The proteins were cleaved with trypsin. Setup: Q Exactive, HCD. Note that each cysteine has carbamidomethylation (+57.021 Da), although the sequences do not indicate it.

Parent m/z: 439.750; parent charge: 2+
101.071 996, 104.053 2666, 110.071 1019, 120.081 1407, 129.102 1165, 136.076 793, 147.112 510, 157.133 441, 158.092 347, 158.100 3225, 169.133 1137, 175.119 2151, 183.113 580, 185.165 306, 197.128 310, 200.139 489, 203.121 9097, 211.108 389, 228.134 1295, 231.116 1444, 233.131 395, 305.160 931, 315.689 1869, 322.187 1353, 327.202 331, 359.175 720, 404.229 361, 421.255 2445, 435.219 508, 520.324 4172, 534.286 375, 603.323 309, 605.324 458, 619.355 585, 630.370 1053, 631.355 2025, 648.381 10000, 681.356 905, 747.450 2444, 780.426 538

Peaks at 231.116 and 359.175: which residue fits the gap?
Gap 128.059: glutamine (Q), residue mass 128.059.

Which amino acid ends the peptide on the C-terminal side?
R, arginine.

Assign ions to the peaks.
175.119	y1
322.187	y2
421.255	y3
520.324	y4
648.381	y5
747.450	y6
231.116	b2
359.175	b3
158.092	y1-NH3
305.160	y2-NH3
404.229	y3-NH3
631.355	y5-NH3
203.121	a2
200.139	VQ-CO internal
228.134	VQ internal
327.202	VQV internal
101.071	imm. Q
104.053	imm. M
120.081	imm. F

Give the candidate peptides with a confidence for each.
MVQVVFR
How sure: firm, 99%

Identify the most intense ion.
What appears at m/z 648.381 is y5, namely the last 5 residues (QVVFR), charge 1+.

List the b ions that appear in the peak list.
b2 and b3.

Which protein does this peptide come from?
Lysophosphatidic acid phosphatase type 6 (ACP6, Q9NPH0), residues 52 to 58.